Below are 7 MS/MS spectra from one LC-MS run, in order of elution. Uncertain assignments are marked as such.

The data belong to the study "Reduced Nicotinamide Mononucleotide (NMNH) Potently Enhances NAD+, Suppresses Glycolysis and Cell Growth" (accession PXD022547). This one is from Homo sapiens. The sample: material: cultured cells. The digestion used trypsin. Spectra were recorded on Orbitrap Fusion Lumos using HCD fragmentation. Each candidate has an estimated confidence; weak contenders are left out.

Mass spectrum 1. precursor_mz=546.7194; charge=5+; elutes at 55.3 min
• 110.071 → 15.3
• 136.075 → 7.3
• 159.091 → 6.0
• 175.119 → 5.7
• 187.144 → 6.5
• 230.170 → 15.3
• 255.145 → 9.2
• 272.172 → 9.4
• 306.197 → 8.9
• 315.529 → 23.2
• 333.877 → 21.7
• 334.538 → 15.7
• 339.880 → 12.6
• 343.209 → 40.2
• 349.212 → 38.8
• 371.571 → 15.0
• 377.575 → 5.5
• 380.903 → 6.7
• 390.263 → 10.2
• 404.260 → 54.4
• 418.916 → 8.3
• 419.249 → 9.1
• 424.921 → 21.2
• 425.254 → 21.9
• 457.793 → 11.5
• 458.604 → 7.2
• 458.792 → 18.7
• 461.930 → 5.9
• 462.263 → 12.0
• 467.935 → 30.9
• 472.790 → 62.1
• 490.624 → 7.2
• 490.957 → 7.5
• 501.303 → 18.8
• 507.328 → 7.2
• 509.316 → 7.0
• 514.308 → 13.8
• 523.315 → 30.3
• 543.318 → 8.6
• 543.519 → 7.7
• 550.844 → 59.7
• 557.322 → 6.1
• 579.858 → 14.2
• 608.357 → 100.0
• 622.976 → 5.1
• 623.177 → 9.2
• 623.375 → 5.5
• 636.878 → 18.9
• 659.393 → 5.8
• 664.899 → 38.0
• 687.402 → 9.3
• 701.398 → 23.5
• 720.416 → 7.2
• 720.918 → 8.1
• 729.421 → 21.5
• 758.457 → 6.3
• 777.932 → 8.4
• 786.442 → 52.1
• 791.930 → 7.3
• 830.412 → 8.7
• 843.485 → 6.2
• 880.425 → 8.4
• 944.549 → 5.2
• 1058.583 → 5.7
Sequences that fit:
1) (tmt)-GYK(tmt)HTLNQ(deam)IDSVK(tmt)VWPR (confidence 95%)
Fragment annotation: 608.357 = y8²⁺, 472.790 = b4²⁺, 550.844 = y7²⁺, 404.260 = b3²⁺, 786.442 = y11²⁺, 349.212 = b5³⁺, 664.899 = y9²⁺, 467.935 = b8³⁺, 523.315 = b5²⁺, 701.398 = b8²⁺, 315.529 = b4³⁺, 425.254 = b7³⁺ iso1, 729.421 = y10²⁺, 424.921 = b7³⁺, 636.878 = b7²⁺, 110.071 = imm. H, 230.170 = whole tag, 579.858 = b6²⁺, 514.308 = b5-H2O²⁺, 457.793 = y5²⁺, 272.172 = y2, 255.145 = y2-NH3, 543.318 = precursor-NH3⁵⁺, 777.932 = y11-NH3²⁺, 720.918 = y10-H2O²⁺ iso1, 543.519 = precursor-NH3⁵⁺ iso1, 136.075 = imm. Y, 720.416 = y10-H2O²⁺, 507.328 = y6²⁺, 557.322 = y4, 159.091 = imm. W, 659.393 = int(DSVK(tmt)), 175.119 = y1

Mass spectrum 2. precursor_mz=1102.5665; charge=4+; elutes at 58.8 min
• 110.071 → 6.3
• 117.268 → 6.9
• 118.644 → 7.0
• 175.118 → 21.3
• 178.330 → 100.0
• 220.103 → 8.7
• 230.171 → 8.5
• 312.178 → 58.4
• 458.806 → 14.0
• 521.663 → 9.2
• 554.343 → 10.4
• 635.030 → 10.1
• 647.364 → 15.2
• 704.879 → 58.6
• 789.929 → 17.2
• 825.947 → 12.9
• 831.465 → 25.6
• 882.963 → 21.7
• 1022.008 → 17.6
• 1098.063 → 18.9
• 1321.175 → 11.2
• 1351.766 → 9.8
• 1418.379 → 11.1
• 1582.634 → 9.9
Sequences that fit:
1) (tmt)-AK(tmt)TGGAYGEDLGADYNLSQVC(cam)DGK(tmt)VSVHVIEGDHR picked at isotope +2 (confidence 55%)
Fragment annotation: 704.879 = b10²⁺, 312.178 = y2, 831.465 = y13²⁺, 882.963 = b14²⁺, 175.118 = y1, 789.929 = b12²⁺, 647.364 = b9²⁺, 1321.175 = y21²⁺, 230.171 = whole tag, 110.071 = imm. H

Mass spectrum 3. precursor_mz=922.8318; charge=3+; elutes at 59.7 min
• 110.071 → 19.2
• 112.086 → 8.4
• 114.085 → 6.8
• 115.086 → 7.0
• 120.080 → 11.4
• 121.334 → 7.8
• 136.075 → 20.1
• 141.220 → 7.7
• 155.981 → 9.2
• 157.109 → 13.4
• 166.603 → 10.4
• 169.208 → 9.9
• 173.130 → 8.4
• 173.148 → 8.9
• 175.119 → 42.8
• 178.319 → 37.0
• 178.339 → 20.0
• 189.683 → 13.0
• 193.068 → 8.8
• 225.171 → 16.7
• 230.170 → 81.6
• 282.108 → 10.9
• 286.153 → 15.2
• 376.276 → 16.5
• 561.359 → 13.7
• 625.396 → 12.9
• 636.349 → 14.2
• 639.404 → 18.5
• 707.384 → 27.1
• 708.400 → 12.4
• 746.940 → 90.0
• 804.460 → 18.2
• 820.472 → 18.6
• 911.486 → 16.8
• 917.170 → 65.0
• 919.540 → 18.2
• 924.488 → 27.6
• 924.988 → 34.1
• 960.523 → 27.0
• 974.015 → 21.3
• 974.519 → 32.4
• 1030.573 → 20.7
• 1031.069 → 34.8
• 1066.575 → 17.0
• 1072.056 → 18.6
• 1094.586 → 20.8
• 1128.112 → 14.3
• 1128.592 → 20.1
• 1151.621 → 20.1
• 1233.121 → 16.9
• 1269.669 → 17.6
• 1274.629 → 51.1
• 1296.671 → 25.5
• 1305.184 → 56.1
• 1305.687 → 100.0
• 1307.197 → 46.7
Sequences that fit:
1) RILELSGSSSEDSEK(tmt)VIAGLYQR (confidence 99%)
Fragment annotation: 1305.687 = y22²⁺, 746.940 = y11²⁺, 230.170 = whole tag, 917.170 = precursor-NH3³⁺, 1274.629 = b12, 175.119 = y1, 924.988 = b15²⁺ iso1, 974.519 = b16²⁺ iso1, 924.488 = b15²⁺, 707.384 = y6, 1296.671 = b22²⁺, 974.015 = b16²⁺, 1094.586 = b19²⁺, 1030.573 = b10, 136.075 = imm. Y, 820.472 = y7, 804.460 = y12²⁺, 919.540 = y8, 286.153 = y2-NH3, 636.349 = y5, 157.109 = y1-H2O, 625.396 = b5, 112.086 = imm. R-NH3

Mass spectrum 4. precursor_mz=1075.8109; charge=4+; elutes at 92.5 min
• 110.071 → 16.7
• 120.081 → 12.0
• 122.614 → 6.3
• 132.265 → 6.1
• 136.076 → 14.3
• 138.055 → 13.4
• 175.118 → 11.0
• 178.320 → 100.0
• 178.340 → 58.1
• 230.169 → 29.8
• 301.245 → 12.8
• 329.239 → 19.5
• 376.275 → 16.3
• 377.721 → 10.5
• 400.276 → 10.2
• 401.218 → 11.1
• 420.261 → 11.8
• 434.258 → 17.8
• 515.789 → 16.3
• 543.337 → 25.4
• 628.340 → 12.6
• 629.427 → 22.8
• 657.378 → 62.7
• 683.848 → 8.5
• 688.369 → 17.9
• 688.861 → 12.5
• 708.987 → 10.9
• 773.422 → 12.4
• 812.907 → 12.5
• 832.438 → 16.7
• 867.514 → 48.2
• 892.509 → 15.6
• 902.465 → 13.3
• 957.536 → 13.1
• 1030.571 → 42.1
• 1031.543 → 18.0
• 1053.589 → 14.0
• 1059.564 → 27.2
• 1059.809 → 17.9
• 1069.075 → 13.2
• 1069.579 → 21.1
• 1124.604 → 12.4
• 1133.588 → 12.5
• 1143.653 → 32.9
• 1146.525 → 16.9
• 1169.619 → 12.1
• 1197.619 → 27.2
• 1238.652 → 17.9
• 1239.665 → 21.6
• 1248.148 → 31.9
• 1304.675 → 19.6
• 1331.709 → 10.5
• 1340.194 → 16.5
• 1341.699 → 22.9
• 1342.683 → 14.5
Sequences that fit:
1) (tmt)-VVDNPIYLSDM(ox)GAALTGAESHELQDVLEETNIPK(tmt)R picked at isotope +1 (confidence 90%)
Fragment annotation: 657.378 = b4, 867.514 = b6, 1030.571 = b7, 1143.653 = b8, 1248.148 = y20²⁺, 230.169 = whole tag, 1059.564 = precursor-CH4SO⁴⁺, 1197.619 = y19²⁺, 543.337 = b3, 629.427 = y3, 1069.579 = y16²⁺ iso1, 1304.675 = y21²⁺, 329.239 = b1, 1059.809 = precursor-CH4SO⁴⁺ iso1, 110.071 = imm. H, 832.438 = y20³⁺, 1340.194 = y22²⁺, 892.509 = y13²⁺, 136.076 = imm. Y, 1069.075 = y16²⁺, 301.245 = a1, 1133.588 = y17²⁺, 1124.604 = y17-H2O²⁺, 420.261 = y5-NH3²⁺, 175.118 = y1, 1331.709 = y22-NH3²⁺

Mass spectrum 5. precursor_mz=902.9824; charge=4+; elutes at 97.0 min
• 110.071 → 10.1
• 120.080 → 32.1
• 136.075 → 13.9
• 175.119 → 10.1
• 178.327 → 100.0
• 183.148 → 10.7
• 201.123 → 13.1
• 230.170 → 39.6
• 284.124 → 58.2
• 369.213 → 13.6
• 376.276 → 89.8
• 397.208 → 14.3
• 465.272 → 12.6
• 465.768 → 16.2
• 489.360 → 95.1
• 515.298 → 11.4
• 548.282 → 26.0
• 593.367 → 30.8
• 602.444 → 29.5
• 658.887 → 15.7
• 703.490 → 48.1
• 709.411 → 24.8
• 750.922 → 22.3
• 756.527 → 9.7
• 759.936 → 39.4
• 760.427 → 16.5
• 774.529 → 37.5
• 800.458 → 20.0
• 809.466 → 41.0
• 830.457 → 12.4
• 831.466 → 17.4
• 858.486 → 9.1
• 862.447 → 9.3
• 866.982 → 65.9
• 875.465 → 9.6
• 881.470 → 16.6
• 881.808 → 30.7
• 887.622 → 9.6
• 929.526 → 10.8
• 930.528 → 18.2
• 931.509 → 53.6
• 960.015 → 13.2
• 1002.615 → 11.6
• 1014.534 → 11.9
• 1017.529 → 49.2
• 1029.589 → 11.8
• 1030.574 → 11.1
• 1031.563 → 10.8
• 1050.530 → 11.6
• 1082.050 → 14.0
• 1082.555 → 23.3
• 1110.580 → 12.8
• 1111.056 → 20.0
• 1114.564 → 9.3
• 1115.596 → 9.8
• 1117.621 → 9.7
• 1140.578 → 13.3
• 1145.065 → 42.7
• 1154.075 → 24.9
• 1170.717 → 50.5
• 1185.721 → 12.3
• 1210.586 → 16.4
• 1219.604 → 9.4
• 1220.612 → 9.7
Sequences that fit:
1) (tmt)-LK(tmt)LEQDMTTVDEGDEGSMPADIATLLK(tmt) picked at isotope +1 (confidence 99%)
Fragment annotation: 489.360 = y2, 376.276 = y1, 866.982 = b11²⁺, 284.124 = int(PAD), 931.509 = b12²⁺, 1017.529 = b14²⁺, 703.490 = y4, 1145.065 = b17-H2O²⁺, 809.466 = b10²⁺, 230.170 = whole tag, 759.936 = b9²⁺, 774.529 = y5, 593.367 = b6²⁺, 602.444 = y3, 1154.075 = b17²⁺, 709.411 = b8²⁺, 1082.555 = b15²⁺ iso1, 800.458 = b10-H2O²⁺, 1210.586 = b18-H2O²⁺, 658.887 = b7²⁺, 397.208 = int(PADI), 1082.050 = b15²⁺, 960.015 = b13²⁺, 201.123 = int(TV), 1185.721 = b6, 887.622 = y6, 1219.604 = b18²⁺

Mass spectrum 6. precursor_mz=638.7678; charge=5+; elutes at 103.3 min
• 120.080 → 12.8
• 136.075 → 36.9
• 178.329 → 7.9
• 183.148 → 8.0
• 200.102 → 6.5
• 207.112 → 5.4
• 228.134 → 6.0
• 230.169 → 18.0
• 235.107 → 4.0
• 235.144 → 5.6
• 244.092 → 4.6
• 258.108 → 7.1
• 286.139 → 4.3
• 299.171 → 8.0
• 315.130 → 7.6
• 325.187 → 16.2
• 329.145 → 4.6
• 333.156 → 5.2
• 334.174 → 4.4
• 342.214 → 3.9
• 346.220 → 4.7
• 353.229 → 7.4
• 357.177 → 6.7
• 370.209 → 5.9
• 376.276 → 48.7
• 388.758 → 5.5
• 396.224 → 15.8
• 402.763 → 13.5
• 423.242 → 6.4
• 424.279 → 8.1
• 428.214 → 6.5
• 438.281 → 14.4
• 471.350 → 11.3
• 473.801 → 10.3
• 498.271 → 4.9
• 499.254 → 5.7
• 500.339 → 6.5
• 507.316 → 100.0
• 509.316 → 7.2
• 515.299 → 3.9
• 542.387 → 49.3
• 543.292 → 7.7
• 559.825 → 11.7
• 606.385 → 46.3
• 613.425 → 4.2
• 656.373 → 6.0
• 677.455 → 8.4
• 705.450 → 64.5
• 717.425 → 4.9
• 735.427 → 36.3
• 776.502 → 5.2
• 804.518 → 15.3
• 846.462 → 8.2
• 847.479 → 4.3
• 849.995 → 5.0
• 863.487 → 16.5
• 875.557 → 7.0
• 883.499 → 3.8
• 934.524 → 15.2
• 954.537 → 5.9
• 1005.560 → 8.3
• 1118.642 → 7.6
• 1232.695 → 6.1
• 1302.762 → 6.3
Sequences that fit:
1) K(tmt)LAYVAAGDLAPINAFIGGLAAQEVMK(tmt) (confidence 95%)
Fragment annotation: 507.316 = y2, 705.450 = b4, 542.387 = b3, 376.276 = y1, 606.385 = y3, 136.075 = imm. Y, 735.427 = y4, 230.169 = whole tag, 863.487 = y5, 325.187 = int(PIN), 396.224 = int(APIN), 804.518 = b5, 934.524 = y6, 438.281 = b6²⁺, 402.763 = b5²⁺, 120.080 = imm. F, 559.825 = b9²⁺, 471.350 = b2, 473.801 = b7²⁺, 677.455 = a4, 1005.560 = y7, 846.462 = y5-NH3, 299.171 = int(INA), 543.292 = int(PINAF), 315.130 = int(AAGD), 1118.642 = b9, 353.229 = b4²⁺, 258.108 = int(QE), 875.557 = b6, 357.177 = int(QEV), 200.102 = int(AQ), 428.214 = int(AQEV), 423.242 = y5-H2O²⁺, 1302.762 = b11, 1232.695 = y10, 228.134 = int(IN), 656.373 = int(PINAFI), 207.112 = int(AY-CO), 333.156 = int(NAF), 329.145 = int(AQE), 244.092 = int(AGD), 334.174 = int(AYV), 286.139 = int(GDL), 235.107 = int(AY)

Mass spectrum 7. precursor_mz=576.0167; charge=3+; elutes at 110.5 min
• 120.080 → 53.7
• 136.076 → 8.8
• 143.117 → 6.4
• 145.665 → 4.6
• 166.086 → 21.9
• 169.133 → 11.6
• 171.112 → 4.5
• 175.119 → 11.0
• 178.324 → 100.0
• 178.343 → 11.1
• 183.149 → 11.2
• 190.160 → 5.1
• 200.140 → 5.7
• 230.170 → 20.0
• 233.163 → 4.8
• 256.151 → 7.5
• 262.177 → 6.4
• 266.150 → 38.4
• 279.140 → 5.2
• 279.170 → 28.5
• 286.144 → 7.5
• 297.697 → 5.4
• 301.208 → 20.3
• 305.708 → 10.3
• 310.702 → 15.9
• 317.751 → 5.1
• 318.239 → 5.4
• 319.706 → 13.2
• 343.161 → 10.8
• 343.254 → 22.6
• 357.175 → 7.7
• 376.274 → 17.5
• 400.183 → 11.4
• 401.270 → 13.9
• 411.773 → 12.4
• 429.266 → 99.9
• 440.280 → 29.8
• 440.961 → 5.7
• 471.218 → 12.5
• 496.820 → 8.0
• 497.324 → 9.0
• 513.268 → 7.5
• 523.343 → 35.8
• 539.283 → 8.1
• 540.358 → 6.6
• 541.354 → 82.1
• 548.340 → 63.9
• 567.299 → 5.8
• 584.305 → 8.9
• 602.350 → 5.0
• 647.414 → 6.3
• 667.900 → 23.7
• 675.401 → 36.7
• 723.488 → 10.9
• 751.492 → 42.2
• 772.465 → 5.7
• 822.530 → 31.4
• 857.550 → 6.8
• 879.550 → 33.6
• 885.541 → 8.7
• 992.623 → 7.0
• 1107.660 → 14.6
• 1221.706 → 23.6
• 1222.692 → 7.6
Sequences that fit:
1) (tmt)-LPTPIAGLDNIILF (confidence 99%)
Fragment annotation: 541.354 = b3, 120.080 = imm. F, 751.492 = b5, 523.343 = b3-H2O, 879.550 = b7, 822.530 = b6, 279.170 = y2, 1221.706 = b10, 343.254 = b1, 166.086 = y1, 230.170 = whole tag, 1107.660 = b9, 400.183 = int(GLDN), 343.161 = int(LDN), 357.175 = int(AGLD), 602.350 = y5-NH3